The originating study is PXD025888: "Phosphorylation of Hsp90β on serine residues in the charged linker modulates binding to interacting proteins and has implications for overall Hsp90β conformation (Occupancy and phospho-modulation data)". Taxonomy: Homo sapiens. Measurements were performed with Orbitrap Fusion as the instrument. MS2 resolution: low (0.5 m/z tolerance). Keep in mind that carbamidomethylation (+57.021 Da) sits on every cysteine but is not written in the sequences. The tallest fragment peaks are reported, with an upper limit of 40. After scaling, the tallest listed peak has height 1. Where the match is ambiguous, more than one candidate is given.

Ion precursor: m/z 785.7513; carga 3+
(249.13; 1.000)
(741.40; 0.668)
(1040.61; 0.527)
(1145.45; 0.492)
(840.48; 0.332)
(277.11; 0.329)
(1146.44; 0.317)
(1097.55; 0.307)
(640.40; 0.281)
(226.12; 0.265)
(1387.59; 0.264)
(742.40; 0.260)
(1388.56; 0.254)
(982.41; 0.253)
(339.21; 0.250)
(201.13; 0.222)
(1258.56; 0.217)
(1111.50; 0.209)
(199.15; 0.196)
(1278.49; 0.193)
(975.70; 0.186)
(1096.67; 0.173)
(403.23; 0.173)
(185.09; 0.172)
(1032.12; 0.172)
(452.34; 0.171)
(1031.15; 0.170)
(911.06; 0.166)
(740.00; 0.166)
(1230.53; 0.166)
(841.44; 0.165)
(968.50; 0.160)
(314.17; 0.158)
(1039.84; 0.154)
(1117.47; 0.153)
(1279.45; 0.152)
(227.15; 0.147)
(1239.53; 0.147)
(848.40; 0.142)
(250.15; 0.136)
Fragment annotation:
226.12 y2
249.13 a2
277.11 b2
339.21 y3
452.34 y4
640.40 y6
741.40 y7
742.40 y7 iso1
840.48 y8
841.44 y8 iso1
911.06 y16^2
968.50 y9
975.70 y17^2
1031.15 y18-H2O^2
1039.84 y18^2
1096.67 y19^2
1097.55 y10
1117.47 a9
1145.45 b9
1146.44 b9 iso1
1258.56 b10
1387.59 b11
1388.56 b11 iso1
Assignment: YLEEER[Label:13C(6)15N(4)]PFAIEQVTGMLLAK[Label:13C(6)15N(2)]
Estimated probability: 99%
Other possibilities: n/a
Molecular formula: C94[13C]12H169N19[15N]6O32S
Theoretical neutral mass: 2354.2311 Da
Precursor error: +0.4 ppm
Explained intensity: 67%
Protein: Heat shock 70 kDa protein 4L (HSPA4L, O95757)
Protein positions: 105-124
Taxon: Homo sapiens
Stretches of unproven order: E5-A9, G15-M16, A19-K20